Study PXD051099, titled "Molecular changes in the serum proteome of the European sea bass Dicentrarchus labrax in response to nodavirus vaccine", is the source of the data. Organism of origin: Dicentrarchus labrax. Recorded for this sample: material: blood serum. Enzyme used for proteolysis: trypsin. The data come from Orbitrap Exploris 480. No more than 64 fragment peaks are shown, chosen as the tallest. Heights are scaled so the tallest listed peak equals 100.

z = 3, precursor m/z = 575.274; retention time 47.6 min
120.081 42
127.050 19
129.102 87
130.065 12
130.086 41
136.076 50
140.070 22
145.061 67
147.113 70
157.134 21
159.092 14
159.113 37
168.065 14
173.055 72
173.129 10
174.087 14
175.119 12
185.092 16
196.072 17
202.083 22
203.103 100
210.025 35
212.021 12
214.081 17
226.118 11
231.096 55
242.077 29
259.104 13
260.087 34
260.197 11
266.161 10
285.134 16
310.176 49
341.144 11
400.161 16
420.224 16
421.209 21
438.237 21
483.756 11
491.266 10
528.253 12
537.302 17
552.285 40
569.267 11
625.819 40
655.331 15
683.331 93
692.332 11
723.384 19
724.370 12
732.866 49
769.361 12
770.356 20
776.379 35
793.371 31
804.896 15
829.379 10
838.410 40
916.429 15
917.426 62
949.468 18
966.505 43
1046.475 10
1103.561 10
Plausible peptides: {"DGSVDFHKDWVQYK": "99%"}
Modified residues: none; Elemental formula: C79H110N20O24; Theoretical neutral mass: 1722.8002 Da; Bond coverage: 13 of 13; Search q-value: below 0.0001; Precursor neutral mass: 1722.800 Da; Residues the ladder does not order: none
Labelled peaks:
120.081 42 imm. F
127.050 19 ?
129.102 87 y1-H2O
130.065 12 ?
130.086 41 y1-NH3
136.076 50 imm. Y
140.070 22 ?
145.061 67 a2
147.113 70 y1
157.134 21 ?
159.092 14 imm. W
159.113 37 ?
168.065 14 ?
173.055 72 b2
173.129 10 ?
174.087 14 ?
175.119 12 ?
185.092 16 ?
196.072 17 ?
202.083 22 ?
203.103 100 ?
210.025 35 ?
212.021 12 ?
214.081 17 ?
226.118 11 ?
231.096 55 ?
242.077 29 b3-H2O
259.104 13 ?
260.087 34 b3
260.197 11 ?
266.161 10 internal-HK
285.134 16 internal-FH
310.176 49 y2
341.144 11 b4-H2O
400.161 16 internal-DFH
420.224 16 y3-H2O
421.209 21 y3-NH3
438.237 21 y3
483.756 11 y7^2+
491.266 10 ?
528.253 12 internal-DFHK
537.302 17 y4
552.285 40 y8^2+
569.267 11 p-H2O^3+
625.819 40 y9^2+
655.331 15 ?
683.331 93 y10^2+
692.332 11 ?
723.384 19 y5
724.370 12 ?
732.866 49 y11^2+
769.361 12 ?
770.356 20 ?
776.379 35 y12^2+
793.371 31 ?
804.896 15 y13^2+
829.379 10 ?
838.410 40 y6
916.429 15 ?
917.426 62 ?
949.468 18 ?
966.505 43 y7
1046.475 10 ?
1103.561 10 y8